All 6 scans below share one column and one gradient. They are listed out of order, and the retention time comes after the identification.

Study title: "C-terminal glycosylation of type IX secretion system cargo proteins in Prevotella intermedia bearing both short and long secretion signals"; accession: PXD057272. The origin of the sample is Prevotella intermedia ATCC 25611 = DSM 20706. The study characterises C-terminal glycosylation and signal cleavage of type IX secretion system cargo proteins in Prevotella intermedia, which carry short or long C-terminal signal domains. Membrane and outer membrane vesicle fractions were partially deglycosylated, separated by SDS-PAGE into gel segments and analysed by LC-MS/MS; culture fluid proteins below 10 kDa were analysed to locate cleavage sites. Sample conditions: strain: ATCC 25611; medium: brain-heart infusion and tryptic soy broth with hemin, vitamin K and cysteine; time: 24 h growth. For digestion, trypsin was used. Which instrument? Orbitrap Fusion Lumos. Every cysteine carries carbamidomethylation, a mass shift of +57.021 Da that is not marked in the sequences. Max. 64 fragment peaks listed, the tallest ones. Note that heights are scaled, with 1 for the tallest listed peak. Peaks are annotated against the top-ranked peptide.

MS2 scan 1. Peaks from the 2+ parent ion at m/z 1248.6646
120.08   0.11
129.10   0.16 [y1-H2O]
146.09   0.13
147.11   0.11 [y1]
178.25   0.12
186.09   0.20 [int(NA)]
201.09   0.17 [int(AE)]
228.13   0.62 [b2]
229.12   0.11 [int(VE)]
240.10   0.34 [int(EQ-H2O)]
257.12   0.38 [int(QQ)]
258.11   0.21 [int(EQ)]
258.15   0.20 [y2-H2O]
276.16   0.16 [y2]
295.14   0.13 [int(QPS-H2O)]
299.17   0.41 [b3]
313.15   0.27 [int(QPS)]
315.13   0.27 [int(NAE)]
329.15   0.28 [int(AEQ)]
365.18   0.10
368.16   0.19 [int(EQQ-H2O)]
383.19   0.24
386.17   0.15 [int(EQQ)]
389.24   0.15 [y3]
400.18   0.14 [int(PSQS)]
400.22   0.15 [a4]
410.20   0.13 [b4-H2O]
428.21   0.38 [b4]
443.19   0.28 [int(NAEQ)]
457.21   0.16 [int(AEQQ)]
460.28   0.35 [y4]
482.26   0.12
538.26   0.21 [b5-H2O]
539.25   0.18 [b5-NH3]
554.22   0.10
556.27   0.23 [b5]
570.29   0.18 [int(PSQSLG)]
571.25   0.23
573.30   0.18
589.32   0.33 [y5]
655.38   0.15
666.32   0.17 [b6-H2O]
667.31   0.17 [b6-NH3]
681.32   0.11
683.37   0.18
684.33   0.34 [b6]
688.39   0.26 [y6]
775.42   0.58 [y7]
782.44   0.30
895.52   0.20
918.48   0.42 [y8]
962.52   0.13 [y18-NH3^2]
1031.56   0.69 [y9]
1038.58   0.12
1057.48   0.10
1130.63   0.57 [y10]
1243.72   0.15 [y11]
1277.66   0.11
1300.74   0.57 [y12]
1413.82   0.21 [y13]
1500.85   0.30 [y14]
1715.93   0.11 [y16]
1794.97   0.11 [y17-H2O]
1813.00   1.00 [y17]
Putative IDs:
1. INAEQQPSQSLGIVLE[+14.0157]SVEALEK (good, 90%)
RT: 58.8 min

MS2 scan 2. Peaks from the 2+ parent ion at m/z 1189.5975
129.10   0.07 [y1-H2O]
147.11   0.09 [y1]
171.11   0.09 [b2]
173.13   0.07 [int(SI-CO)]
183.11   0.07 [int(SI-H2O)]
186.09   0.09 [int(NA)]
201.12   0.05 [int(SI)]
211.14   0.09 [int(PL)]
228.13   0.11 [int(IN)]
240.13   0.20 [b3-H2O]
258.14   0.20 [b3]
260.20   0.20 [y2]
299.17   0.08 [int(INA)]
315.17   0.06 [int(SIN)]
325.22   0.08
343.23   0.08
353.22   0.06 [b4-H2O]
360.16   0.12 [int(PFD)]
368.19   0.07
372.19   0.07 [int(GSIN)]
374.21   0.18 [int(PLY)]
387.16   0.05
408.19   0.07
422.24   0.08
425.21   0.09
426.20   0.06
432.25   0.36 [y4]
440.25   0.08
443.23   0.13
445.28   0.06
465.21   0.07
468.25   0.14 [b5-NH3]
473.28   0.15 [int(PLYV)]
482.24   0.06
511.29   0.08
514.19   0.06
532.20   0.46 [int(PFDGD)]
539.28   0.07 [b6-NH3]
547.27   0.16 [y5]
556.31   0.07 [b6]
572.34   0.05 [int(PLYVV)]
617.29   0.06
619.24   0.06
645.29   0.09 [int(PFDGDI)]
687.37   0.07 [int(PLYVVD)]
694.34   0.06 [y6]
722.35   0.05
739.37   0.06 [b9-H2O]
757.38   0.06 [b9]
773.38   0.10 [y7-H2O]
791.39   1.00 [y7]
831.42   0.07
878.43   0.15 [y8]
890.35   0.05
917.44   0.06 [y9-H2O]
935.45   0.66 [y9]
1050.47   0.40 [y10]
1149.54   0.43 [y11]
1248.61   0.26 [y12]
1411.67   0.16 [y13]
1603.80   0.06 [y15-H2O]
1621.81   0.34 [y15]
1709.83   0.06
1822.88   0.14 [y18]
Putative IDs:
1. IGSINAGGSPLYVVDGSPFDGDIK (firm, 99%)
RT: 50.1 min

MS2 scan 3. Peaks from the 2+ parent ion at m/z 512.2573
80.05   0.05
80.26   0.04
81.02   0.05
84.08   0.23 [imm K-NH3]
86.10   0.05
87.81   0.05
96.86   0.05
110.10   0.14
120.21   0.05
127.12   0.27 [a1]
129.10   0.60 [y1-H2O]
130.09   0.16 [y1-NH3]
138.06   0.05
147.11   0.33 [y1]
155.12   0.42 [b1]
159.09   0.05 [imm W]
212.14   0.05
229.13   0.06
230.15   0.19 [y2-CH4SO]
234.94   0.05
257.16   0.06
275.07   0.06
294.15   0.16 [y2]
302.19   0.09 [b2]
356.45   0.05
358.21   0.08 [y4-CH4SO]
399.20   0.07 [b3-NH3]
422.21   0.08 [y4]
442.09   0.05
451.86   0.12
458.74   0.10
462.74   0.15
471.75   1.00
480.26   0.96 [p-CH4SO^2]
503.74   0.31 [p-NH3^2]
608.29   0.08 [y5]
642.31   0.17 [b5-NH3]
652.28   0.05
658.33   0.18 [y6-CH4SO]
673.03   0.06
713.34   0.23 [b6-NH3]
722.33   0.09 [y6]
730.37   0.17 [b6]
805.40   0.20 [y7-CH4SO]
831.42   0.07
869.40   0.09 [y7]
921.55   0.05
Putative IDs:
1. [+26.0157]-KFNWGAM[+15.9949]K (good, 90%)
RT: 30.8 min

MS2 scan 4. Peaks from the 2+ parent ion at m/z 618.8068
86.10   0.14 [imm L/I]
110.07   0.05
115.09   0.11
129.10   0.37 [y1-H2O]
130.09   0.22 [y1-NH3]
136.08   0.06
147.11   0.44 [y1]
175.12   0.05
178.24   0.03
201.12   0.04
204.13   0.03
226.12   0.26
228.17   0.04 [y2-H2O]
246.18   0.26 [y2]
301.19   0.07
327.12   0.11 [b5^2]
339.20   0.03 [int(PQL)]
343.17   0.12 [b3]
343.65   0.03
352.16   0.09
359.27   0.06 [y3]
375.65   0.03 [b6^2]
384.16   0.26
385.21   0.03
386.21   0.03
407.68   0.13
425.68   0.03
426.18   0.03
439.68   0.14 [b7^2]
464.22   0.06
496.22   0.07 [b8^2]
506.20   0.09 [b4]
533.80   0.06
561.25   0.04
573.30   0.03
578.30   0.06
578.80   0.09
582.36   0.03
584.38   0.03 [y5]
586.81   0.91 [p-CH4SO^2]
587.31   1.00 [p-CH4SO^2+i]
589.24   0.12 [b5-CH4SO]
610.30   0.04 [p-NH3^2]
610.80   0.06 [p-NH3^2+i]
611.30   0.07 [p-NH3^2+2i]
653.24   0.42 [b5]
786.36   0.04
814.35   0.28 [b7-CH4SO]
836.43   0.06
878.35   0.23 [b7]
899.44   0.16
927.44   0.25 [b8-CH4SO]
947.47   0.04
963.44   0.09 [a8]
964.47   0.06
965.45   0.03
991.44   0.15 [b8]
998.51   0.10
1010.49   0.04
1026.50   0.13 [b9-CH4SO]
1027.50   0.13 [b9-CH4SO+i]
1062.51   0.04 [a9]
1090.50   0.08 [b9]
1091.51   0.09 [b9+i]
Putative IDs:
1. RADM[+31.9898]M[+15.9949]PQLVK (good, 90%)
RT: 22.4 min

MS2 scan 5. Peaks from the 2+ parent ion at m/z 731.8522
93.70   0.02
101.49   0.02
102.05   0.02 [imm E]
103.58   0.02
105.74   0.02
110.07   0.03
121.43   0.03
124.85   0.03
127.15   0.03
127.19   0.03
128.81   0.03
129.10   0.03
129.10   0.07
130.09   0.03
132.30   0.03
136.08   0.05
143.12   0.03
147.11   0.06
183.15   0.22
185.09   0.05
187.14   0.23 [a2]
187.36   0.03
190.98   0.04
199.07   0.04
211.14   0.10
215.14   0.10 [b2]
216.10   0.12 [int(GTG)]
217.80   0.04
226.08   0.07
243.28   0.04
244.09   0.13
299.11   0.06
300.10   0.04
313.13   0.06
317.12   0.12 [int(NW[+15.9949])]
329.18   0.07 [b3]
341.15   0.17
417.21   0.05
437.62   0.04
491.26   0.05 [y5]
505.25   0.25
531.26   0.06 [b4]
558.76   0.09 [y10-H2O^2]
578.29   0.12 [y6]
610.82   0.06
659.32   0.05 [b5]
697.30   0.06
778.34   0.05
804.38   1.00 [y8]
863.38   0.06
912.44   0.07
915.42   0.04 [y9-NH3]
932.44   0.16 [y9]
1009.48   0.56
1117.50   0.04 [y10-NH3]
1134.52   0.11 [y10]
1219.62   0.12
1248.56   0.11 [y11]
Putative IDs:
1. TINW[+15.9949]QPESTGTGR (good, 90%)
RT: 24.1 min

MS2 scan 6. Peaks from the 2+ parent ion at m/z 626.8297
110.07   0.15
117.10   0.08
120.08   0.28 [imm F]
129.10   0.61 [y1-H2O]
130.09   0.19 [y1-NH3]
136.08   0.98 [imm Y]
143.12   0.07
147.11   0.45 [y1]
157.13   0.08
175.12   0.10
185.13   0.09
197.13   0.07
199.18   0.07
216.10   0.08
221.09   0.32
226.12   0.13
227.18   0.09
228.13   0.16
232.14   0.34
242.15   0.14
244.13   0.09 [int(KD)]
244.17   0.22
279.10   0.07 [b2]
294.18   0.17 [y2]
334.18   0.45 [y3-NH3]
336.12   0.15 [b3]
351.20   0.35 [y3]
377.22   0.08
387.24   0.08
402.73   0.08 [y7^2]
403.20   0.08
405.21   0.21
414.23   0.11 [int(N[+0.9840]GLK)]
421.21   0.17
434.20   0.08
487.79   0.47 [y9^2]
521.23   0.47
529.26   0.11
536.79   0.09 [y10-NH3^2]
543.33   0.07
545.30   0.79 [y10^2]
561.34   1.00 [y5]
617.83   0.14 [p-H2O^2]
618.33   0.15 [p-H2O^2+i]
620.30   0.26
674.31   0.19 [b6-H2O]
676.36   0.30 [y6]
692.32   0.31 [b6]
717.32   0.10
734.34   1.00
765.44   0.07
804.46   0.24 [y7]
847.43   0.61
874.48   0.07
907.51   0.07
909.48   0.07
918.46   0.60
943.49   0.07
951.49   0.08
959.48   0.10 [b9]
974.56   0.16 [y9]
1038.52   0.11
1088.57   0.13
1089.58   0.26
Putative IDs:
1. YN[+0.9840]GLKDPLGFK (firm, 99%)
RT: 36.1 min